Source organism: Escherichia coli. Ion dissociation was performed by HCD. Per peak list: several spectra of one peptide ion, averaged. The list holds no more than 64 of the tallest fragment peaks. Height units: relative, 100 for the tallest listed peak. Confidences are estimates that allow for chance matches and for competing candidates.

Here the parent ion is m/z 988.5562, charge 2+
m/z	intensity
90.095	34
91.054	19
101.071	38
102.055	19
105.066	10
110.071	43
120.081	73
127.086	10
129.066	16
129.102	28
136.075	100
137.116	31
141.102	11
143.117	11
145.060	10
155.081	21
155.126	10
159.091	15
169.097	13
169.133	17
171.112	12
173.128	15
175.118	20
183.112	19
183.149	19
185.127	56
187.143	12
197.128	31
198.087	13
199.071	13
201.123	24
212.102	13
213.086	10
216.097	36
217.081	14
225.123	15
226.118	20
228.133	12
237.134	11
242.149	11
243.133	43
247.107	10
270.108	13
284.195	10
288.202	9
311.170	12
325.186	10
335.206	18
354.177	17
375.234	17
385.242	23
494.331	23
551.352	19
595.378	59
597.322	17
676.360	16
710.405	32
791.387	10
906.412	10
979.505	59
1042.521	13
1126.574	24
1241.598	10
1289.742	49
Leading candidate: SGSQLTIPQQLILPDTVR(+10)
P(correct): 90%
Modified residues: a heavy SILAC label on R18
Formula: C80[13C]6H148N20[15N]4O28
Share of listed intensity explained: 16%
Bond coverage: 7 of 17
Source protein: Probable L,D-transpeptidase ErfK/SrfK (erfK, P39176)
Location: 78-95
Order not shown by the fragments: S1-G2, S3-I7, P8-I12, P14-D15
Peaks accounted for: 101.07 immonium Q, 145.06 b2, 185.13 y1, 284.20 y2, 385.24 y3, 597.32 y5, 710.41 y6, 1289.74 y11